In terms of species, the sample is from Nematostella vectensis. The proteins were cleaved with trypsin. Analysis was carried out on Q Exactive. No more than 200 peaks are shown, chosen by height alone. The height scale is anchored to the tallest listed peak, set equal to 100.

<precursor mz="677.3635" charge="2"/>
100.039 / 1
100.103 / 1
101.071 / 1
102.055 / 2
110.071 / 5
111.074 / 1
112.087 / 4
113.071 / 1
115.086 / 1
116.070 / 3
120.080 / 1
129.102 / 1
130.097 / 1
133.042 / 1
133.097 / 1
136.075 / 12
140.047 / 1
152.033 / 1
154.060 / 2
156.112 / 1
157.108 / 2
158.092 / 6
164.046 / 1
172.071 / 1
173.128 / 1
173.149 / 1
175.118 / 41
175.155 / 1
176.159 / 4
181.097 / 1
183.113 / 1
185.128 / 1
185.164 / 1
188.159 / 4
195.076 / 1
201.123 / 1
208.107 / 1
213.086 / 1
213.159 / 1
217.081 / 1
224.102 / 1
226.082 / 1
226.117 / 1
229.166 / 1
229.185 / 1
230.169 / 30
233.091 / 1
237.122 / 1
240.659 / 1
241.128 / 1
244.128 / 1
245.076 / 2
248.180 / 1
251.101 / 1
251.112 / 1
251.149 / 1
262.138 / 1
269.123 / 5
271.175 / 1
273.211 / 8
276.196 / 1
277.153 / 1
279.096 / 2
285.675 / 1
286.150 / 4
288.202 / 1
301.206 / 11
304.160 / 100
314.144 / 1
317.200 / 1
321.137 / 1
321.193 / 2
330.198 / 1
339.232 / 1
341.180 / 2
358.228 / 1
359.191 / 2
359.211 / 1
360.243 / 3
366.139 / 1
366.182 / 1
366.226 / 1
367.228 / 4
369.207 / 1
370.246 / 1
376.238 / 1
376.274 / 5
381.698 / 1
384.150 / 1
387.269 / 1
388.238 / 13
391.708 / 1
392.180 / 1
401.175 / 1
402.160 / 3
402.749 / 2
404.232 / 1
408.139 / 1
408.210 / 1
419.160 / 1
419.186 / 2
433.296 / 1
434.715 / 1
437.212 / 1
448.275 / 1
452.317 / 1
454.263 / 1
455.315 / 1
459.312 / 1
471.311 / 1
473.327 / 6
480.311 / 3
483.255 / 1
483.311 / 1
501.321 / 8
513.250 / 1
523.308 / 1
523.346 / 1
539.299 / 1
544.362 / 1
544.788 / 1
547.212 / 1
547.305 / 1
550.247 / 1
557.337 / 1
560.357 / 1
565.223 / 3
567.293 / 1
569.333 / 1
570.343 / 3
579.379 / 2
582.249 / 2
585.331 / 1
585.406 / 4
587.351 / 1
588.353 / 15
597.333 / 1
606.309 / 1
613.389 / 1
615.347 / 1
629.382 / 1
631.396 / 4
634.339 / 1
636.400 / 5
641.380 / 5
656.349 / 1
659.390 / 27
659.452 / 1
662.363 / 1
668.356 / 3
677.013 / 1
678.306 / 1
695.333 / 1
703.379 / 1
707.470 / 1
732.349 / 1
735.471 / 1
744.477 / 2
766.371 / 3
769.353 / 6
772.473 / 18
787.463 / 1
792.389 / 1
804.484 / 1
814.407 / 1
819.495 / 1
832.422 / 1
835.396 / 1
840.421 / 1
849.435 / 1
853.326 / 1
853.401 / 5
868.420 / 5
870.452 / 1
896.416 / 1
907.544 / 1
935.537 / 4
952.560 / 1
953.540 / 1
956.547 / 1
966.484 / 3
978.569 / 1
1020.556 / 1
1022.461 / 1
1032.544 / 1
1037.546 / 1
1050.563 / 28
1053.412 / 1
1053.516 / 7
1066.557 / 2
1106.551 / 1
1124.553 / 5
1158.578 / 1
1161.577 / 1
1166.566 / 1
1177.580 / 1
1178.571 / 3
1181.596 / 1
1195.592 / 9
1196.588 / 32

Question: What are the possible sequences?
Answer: {"[+229.1629]-ASISAIYDER": 0.99}

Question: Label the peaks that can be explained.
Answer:
- 304.160: y2
- 175.118: y1
- 230.169: cleaved tag
- 1050.563: b8
- 659.390: b5
- 772.473: b6
- 588.353: b4
- 388.238: b2
- 136.075: imm Y
- 301.206: b1
- 501.321: b3
- 273.211: a1
- 1053.516: y9
- 158.092: y1-NH3
- 473.327: a3
- 853.401: y7
- 641.380: b5-H2O
- 935.537: b7
- 631.396: a5
- 286.150: y2-H2O
- 112.087: imm R-NH3
- 402.160: y3-NH3
- 570.343: b4-H2O
- 668.356: p-H2O++
- 360.243: a2
- 565.223: y4-NH3
- 966.484: y8
- 766.371: y6
- 245.076: int(DE)
- 102.055: imm E
- 744.477: a6
- 279.096: int(YD)
- 419.186: y3
- 157.108: y1-H2O
- 582.249: y4
- 359.191: int(SISA)
- 483.311: b3-H2O
- 217.081: int(DE-CO)
- 408.139: int(YDE)
- 907.544: a7
- 695.333: y5
- 201.123: int(SI)
- 1032.544: b8-H2O
- 560.357: a4
- 392.180: int(IYD)
- 251.101: int(YD-CO)
- 173.128: int(SI-CO)
- 401.175: y3-H2O
- 835.396: y7-H2O
- 277.153: int(IY)
- 185.128: int(AI)
- 183.113: int(SI-H2O)